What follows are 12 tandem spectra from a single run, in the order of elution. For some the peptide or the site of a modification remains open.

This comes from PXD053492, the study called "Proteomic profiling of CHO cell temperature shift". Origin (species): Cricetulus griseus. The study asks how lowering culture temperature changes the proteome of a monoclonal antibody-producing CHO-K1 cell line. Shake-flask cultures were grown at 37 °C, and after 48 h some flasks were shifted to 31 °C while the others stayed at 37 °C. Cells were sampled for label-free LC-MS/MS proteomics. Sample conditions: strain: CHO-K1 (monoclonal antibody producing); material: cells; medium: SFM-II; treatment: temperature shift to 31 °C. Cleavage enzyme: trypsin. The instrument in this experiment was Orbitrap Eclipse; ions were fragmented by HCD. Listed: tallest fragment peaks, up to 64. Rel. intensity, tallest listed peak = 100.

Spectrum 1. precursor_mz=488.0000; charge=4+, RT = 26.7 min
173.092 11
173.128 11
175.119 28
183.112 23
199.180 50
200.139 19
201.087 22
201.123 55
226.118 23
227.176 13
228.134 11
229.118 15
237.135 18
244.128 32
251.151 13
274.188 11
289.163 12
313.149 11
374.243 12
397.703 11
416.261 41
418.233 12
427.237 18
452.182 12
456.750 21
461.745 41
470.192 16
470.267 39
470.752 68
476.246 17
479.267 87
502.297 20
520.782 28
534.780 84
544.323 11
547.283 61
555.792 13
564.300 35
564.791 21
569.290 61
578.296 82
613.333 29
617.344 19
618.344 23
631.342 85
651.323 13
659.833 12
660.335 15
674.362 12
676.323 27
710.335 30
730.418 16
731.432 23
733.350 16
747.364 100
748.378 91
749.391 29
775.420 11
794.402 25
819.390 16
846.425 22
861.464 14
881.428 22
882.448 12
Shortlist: {"RTPGRPTSSQSYEQNIK": "99%"}
Labelled peaks: {"y5": 631.342, "b10++": 534.780, "b11++": 578.296, "b9++": 470.752, "b11-H2O++": 569.290, "b9-H2O++": 461.745, "y5-H2O": 613.333, "b7-NH3": 749.391, "y6": 794.402, "y7": 881.428, "y15++": 846.425, "y4": 502.297, "b8++": 427.237, "b12++ M+1": 660.335, "b12-NH3++": 651.323, "b8-H2O++": 418.233, "y3": 374.243, "b12++": 659.833, "y6++": 397.703}
Another precursor seems to contribute: EVAEADSVR [z=2] - y1 175.119, b2 229.118, y2 274.188, y4 476.246, y5 547.283, y6 676.323, y7 747.364

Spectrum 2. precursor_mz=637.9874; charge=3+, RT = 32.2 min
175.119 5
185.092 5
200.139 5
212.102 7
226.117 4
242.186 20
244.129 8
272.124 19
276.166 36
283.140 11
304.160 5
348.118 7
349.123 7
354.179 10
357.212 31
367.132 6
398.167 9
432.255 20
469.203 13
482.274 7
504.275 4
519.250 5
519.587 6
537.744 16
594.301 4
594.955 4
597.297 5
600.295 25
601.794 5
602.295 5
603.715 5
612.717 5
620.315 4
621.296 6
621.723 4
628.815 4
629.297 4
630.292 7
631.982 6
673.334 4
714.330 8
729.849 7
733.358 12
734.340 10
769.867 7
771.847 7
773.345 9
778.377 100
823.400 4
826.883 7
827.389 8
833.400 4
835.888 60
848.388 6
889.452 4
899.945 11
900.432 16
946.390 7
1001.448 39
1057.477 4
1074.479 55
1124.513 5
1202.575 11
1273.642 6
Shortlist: none found

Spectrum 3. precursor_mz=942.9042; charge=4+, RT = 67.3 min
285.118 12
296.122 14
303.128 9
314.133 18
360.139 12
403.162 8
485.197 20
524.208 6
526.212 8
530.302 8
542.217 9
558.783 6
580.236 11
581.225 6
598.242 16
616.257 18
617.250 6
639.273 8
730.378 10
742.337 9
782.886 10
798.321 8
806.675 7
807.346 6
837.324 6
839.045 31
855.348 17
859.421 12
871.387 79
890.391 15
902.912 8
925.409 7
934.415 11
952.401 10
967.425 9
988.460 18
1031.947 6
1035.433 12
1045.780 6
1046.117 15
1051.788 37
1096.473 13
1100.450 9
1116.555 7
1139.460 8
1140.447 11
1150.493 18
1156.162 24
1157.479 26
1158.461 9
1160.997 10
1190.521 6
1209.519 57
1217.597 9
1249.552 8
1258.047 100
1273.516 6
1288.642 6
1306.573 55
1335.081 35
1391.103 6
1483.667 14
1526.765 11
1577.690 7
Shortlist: {"NSTPSEPDSGQGPPPEEEEEEEEATKEEAEAQGVR": "99%"}
Labelled peaks: {"y22++": 1258.047, "y23+++": 871.387, "y21++": 1209.519, "y23++": 1306.573, "y29+++": 1051.788, "y24++": 1335.081, "y22+++": 839.045, "b12": 1157.479, "y32+++": 1156.162, "internal PDSGQ": 485.197, "internal PSE": 314.133, "y9": 988.460, "b6": 616.257, "b6-H2O": 598.242, "y24+++": 890.391, "internal PSE-H2O": 296.122, "y19++": 1096.473, "b3-H2O": 285.118, "y8": 859.421, "b12-NH3": 1140.447, "y20++": 1160.997, "y7": 730.378, "b3": 303.128, "b11": 1100.450, "internal PDSGQG": 542.217, "y11": 1217.597, "y17++": 967.425, "y5": 530.302, "b12-H2O": 1139.460, "internal PSEPD": 526.212, "y22-NH3++": 1249.552, "y16++": 902.912, "y21+++": 806.675, "y10": 1116.555, "b16": 1577.690, "y18++": 1031.947, "y12": 1288.642, "y10++": 558.783}

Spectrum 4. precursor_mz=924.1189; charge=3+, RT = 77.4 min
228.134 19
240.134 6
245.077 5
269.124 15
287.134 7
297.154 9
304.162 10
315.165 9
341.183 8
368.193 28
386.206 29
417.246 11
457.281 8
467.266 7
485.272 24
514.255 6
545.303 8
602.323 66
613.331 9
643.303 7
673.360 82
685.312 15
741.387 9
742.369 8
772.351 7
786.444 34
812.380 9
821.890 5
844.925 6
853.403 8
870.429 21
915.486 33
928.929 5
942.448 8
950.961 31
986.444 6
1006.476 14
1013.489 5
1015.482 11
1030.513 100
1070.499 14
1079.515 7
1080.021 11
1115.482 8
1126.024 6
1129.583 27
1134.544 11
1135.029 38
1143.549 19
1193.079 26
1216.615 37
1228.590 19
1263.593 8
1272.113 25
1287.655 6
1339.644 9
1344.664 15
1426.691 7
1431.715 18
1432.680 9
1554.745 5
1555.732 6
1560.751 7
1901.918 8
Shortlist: {"GAVSAVQQEPDKESGASVDEIAGQLER": "99%"}
Species: Cricetulus griseus
Labelled peaks: {"y9": 1030.513, "y6": 673.360, "y5": 602.323, "y21-NH3++": 1135.029, "y11": 1216.615, "y7": 786.444, "y8": 915.486, "y18++": 950.961, "b5": 386.206, "b5-H2O": 368.193, "y10": 1129.583, "y22++": 1193.079, "y24++": 1272.113, "b6": 485.272, "b9": 870.429, "b3": 228.134, "y23++": 1228.590, "y21++": 1143.549, "y14": 1431.715, "y13": 1344.664, "y20-H2O++": 1070.499, "y19-H2O++": 1006.476, "y19++": 1015.482, "y3": 417.246, "y21-H2O++": 1134.544, "y20++ M+1": 1080.021, "y2": 304.162, "b8": 741.387, "b4": 315.165, "b4-H2O": 297.154, "b17-H2O++": 812.380, "b7": 613.331, "b13": 1339.644, "b9-NH3": 853.403, "internal PDK": 341.183, "y18-NH3++": 942.448, "y4": 545.303, "y24-NH3++": 1263.593, "b6-H2O": 467.266, "y15": 1560.751, "y2-NH3": 287.134, "b14": 1426.691, "y20++": 1079.515, "y12": 1287.655, "y16++": 844.925, "b16": 1554.745, "internal DE": 245.077, "y9-NH3": 1013.489}

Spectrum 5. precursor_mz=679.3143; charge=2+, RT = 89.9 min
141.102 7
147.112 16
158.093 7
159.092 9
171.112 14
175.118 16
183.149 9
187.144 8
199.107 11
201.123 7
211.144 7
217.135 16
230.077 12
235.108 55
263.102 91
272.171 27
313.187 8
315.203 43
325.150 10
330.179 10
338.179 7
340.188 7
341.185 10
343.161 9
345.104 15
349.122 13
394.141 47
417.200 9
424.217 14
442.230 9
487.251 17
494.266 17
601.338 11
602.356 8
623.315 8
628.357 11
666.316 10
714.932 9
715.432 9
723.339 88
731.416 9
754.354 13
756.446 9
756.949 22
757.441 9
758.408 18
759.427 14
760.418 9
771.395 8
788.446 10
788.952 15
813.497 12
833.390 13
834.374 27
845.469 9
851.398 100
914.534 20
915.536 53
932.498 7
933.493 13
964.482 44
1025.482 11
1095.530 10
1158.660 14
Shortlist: {"DFMIQGGDFTAR": "99%"}
Labelled peaks: {"y8": 851.398, "b2": 263.102, "y7": 723.339, "a2": 235.108, "b3": 394.141, "y9": 964.482, "y8-NH3": 834.374, "y4": 494.266, "y1": 175.118, "y8-H2O": 833.390, "internal GGD": 230.077, "y6": 666.316, "y10": 1095.530, "y6-NH3++": 325.150, "y3-NH3": 330.179, "y8-H2O++": 417.200, "y1-NH3": 158.093}

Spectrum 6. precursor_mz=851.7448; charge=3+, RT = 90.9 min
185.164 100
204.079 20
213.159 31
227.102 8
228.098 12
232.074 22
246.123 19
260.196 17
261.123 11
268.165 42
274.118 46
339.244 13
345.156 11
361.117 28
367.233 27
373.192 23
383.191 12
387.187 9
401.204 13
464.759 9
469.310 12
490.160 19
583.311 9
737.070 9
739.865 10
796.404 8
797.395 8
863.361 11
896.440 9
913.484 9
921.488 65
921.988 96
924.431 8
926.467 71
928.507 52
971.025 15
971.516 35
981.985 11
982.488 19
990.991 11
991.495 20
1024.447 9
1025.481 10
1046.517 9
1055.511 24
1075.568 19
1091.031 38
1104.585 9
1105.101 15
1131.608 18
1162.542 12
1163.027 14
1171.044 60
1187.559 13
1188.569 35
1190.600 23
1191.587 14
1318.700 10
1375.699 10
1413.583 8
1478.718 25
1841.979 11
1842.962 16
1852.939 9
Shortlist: {"VIC(cam)AEEPYIC(cam)KDFPETNNILK": "99%"}
Labelled peaks: {"a2": 185.164, "y15++": 926.467, "y19++": 1171.044, "y8": 928.507, "y18++": 1091.031, "b2": 213.159, "internal C(cam)AE": 361.117, "y12": 1478.718, "y17++": 1055.511, "y10": 1190.600, "b3": 373.192, "internal C(cam)A": 232.074, "internal C(cam)A-CO": 204.079, "y16++ M+1": 991.495, "y16-NH3++": 982.488, "internal C(cam)AEE": 490.160, "y9": 1075.568, "y2": 260.196, "y19-NH3++": 1162.542, "y4-H2O": 469.310, "internal PY": 261.123, "y16-H2O++": 981.985, "y16++": 990.991, "internal IC(cam)A": 345.156, "y12++": 739.865, "y11": 1318.700, "y17-H2O++": 1046.517, "y8++": 464.759, "internal EP": 227.102, "y13++": 796.404}

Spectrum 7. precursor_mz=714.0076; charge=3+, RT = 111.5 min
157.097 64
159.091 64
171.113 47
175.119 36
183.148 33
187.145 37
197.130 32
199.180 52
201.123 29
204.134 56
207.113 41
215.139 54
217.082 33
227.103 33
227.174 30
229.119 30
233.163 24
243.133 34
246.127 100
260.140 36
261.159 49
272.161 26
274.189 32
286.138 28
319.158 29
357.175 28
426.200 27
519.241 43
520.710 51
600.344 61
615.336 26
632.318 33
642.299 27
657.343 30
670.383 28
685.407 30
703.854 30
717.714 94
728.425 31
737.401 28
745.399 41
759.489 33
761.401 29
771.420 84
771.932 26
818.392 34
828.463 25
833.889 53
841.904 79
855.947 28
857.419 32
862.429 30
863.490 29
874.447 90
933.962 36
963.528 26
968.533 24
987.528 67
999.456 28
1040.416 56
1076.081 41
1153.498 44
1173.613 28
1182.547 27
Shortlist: {"C(cam)IDDGHVDQLLEIIQDEK": "90%"}
Labelled peaks: {"a2": 246.127, "y7": 874.447, "y8": 987.528, "b9": 1040.416, "b9++": 520.710, "b10": 1153.498, "y4": 519.241, "y6": 745.399, "y16++": 933.962, "y5": 632.318, "y7-NH3": 857.419, "internal DQL": 357.175}

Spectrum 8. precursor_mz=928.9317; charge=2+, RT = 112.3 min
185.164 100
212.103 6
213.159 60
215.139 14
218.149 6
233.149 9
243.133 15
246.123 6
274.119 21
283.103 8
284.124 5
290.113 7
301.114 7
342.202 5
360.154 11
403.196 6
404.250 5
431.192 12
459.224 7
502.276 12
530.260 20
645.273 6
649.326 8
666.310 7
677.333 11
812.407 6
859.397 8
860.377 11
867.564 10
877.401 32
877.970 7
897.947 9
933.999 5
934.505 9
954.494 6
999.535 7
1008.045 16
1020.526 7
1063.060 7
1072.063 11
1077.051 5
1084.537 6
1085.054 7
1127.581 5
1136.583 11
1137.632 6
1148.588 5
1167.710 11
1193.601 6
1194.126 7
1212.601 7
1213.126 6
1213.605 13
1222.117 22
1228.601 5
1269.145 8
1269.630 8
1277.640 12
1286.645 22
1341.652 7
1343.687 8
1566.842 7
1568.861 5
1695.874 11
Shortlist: {"SWIEEQEM(ox)GSFLSVAK": "90%"}
Labelled peaks: {"b2": 274.119, "y12-CH4SO": 1277.640, "y11": 1212.601, "y12": 1341.652, "y10": 1084.537, "a2": 246.123, "y2": 218.149, "y4": 404.250}

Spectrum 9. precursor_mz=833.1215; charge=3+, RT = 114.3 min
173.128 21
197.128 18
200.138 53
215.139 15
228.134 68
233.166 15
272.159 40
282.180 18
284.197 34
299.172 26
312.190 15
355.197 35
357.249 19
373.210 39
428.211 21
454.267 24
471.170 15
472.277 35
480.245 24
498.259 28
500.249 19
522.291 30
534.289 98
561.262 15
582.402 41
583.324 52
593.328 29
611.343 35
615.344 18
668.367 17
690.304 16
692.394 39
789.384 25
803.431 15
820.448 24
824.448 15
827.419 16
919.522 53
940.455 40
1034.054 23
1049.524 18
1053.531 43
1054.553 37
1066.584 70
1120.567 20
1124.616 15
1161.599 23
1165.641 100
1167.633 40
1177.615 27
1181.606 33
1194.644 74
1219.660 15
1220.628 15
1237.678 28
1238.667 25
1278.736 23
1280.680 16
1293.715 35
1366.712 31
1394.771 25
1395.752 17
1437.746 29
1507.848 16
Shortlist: {"LGIFPSNYVEVLPEDEIPKPIK": "90%"}
Labelled peaks: {"y10": 1165.641, "y10++": 583.324, "y5": 582.402, "b21-NH3++": 1167.633, "b3": 284.197, "y11": 1278.736, "y18++": 1034.054, "b10": 1120.567, "y3": 357.249, "b6": 615.344, "b11": 1219.660}
Another precursor seems to contribute: SALTVQFVQGIFVEK [z=2] - b3 272.159, b4 373.210, b5 472.277, y4 522.291, y6 692.394, y8 919.522, y10 1194.644, y11 1293.715, y12 1394.771, y13 1507.848

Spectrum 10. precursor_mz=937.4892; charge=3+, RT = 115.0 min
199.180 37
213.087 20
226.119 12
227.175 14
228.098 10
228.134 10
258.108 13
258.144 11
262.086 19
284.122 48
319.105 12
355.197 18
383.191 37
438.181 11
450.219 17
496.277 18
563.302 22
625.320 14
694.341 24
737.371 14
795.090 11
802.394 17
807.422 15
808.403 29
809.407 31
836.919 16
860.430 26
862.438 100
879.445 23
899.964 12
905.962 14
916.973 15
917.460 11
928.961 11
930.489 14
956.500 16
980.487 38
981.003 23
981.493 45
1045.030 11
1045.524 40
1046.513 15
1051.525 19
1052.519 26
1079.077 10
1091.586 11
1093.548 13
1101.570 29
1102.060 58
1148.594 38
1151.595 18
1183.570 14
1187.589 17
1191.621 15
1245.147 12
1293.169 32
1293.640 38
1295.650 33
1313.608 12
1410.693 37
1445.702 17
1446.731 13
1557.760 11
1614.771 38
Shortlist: {"LLPDAVLEQLTTASEADIKESPENVK": "90%"}
Labelled peaks: {"y18++": 980.487, "a2": 199.180, "y15++": 809.407, "y20++": 1101.570, "y7": 802.394, "y13": 1445.702, "b2": 227.175, "y8": 930.489, "y19++": 1045.030}
Another precursor seems to contribute: TC(cam)GFDFGGNIIMLSTDK [z=2] - b2 262.086, b3 319.105, y4 450.219, y5 563.302, y6 694.341, y7 807.422, y11 1148.594, y13 1410.693, y14 1557.760

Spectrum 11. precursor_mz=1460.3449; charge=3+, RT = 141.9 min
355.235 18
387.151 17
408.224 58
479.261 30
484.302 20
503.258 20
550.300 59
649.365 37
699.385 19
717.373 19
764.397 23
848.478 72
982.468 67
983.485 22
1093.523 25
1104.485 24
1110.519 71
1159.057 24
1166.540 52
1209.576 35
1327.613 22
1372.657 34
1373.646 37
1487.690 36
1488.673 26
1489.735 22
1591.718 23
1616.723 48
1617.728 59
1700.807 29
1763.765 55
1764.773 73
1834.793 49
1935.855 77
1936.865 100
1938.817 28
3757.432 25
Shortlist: {"LQIQC(cam)VVEDDKVGTDMLEEQITAFEDYVQSMDVAAFNK": "90%"}
Labelled peaks: {"y17 M+1": 1936.865, "y17": 1935.855, "y15 M+1": 1764.773, "y10": 1110.519, "y9": 982.468, "y5": 550.300, "y14 M+1": 1617.728, "y3": 408.224, "y15": 1763.765, "y14": 1616.723, "y6": 649.365, "b24-NH3++": 1373.646, "y13": 1487.690, "y11": 1209.576, "y12": 1372.657, "y4": 479.261, "b15": 1700.807, "y7": 764.397, "b3": 355.235, "internal EEQ": 387.151}

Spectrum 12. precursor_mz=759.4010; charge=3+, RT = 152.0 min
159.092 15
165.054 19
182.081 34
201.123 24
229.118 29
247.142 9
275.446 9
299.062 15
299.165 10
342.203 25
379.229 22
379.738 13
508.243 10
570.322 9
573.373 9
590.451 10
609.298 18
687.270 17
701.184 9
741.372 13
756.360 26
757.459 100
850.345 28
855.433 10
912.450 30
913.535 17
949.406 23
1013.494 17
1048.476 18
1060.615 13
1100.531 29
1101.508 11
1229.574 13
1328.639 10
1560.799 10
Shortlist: {"DLLLDLMGDVMFGVPSVIVSR": "90%"}
Labelled peaks: {"y7": 757.459, "b2": 229.118, "b3": 342.203, "a2": 201.123, "y7++": 379.229, "y9": 913.535, "y10": 1060.615, "b5": 570.322, "y5": 573.373}